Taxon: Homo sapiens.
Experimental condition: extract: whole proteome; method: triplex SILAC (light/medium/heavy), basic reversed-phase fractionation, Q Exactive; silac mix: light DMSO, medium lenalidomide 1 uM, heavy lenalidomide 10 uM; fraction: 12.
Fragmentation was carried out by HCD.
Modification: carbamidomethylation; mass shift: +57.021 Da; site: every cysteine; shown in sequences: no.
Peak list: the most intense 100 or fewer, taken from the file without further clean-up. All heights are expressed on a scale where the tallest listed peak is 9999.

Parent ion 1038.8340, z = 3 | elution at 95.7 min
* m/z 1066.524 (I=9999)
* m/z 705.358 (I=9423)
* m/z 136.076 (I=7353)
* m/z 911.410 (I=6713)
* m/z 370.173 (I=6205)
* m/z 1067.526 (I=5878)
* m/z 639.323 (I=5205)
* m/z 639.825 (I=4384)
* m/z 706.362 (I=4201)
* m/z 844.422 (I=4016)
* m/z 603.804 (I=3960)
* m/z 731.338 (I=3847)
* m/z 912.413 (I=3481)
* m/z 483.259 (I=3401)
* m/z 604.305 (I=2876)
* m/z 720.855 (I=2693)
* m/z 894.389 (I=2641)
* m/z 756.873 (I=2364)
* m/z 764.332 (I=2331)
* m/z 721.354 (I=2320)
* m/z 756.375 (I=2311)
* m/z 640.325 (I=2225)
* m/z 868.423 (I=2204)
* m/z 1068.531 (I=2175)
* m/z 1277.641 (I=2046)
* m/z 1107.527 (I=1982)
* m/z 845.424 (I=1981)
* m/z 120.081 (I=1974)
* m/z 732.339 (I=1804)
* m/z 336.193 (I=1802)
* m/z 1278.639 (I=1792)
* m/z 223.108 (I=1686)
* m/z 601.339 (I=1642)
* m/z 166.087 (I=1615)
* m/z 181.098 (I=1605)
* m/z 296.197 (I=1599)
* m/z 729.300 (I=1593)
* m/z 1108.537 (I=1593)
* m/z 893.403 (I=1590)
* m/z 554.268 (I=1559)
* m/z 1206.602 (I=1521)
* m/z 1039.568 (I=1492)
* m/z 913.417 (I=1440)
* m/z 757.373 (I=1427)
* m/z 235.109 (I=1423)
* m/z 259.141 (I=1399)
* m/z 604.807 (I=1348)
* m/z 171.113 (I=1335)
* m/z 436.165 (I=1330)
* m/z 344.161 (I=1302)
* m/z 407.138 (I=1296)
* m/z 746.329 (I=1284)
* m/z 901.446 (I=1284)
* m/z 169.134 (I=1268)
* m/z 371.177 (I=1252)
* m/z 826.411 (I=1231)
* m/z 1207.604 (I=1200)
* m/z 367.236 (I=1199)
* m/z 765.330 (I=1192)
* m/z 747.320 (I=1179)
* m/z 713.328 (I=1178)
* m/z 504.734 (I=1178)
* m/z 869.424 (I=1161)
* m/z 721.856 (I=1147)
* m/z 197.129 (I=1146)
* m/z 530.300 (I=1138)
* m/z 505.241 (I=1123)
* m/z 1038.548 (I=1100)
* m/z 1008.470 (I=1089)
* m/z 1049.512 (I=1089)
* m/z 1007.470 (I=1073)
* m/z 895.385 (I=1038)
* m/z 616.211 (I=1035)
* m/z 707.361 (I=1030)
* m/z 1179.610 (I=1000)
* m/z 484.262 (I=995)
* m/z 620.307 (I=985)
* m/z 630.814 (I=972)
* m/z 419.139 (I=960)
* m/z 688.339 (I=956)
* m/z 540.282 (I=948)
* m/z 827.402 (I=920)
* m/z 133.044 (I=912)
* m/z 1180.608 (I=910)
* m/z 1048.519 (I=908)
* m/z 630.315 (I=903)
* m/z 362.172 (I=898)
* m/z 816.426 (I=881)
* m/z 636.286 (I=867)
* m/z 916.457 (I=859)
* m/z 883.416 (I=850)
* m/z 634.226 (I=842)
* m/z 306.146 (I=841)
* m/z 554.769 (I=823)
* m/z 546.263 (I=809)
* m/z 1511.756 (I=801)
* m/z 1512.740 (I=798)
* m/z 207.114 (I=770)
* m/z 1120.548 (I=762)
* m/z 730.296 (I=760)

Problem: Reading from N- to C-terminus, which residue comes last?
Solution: It is phenylalanine (F).

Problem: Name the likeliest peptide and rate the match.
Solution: QFCQSLFPVVAYAYCTIPTYPSGQIGF (confidence 99%)

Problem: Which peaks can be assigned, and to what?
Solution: [(120.081, "imm. F"), (133.044, "imm. C(cam)"), (136.076, "imm. Y"), (166.087, "y1"), (169.134, "PV-CO internal"), (171.113, "VA internal"), (197.129, "PV internal"), (207.114, "AY-CO internal"), (223.108, "y2"), (235.109, "AY internal"), (296.197, "PVV internal"), (306.146, "AYA internal"), (336.193, "y3"), (344.161, "PTY-H2O internal"), (362.172, "PTY internal"), (367.236, "PVVA internal"), (370.173, "PSGQ internal"), (371.177, "PSGQ internal+i"), (419.139, "b3-NH3"), (436.165, "b3"), (483.259, "PSGQI internal"), (484.262, "PSGQI internal+i"), (530.300, "PVVAY internal"), (540.282, "PSGQIG internal"), (601.339, "PVVAYA internal"), (634.226, "b5-NH3"), (688.339, "y7-NH3"), (705.358, "y7"), (706.362, "y7+i"), (707.361, "y7+2i"), (746.329, "b6-H2O"), (747.320, "b6-NH3"), (868.423, "y8"), (869.424, "y8+i"), (883.416, "a7"), (893.403, "b7-H2O"), (894.389, "b7-NH3"), (895.385, "b7-NH3+i"), (911.410, "b7"), (912.413, "b7+i"), (913.417, "b7+2i"), (1008.470, "b8"), (1048.519, "y10-H2O"), (1066.524, "y10"), (1067.526, "y10+i"), (1068.531, "y10+2i"), (1107.527, "b9"), (1108.537, "b9+i"), (1179.610, "y11"), (1180.608, "y11+i"), (1206.602, "b10"), (1207.604, "b10+i"), (1277.641, "b11"), (1278.639, "b11+i")]